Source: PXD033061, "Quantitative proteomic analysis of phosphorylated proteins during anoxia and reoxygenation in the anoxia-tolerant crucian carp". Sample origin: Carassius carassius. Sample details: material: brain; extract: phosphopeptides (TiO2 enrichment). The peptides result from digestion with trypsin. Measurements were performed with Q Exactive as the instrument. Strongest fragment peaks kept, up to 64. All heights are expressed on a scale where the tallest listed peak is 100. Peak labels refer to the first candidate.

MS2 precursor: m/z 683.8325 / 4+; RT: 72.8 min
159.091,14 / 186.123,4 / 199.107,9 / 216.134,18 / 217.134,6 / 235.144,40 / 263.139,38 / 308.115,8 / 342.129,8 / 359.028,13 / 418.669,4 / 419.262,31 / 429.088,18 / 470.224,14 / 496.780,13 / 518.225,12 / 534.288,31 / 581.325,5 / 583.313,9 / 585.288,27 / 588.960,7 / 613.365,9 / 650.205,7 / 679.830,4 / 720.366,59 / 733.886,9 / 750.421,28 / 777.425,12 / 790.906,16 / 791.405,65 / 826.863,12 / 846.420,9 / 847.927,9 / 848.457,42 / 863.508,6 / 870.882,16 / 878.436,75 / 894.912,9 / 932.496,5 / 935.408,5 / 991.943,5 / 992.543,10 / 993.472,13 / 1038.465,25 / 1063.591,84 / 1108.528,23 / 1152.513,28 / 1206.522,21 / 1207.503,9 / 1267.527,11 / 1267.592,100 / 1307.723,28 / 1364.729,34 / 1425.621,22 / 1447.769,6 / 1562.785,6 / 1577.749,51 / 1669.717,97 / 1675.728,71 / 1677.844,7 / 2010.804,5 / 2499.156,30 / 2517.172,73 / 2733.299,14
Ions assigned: -
Candidate peptides: no reliable match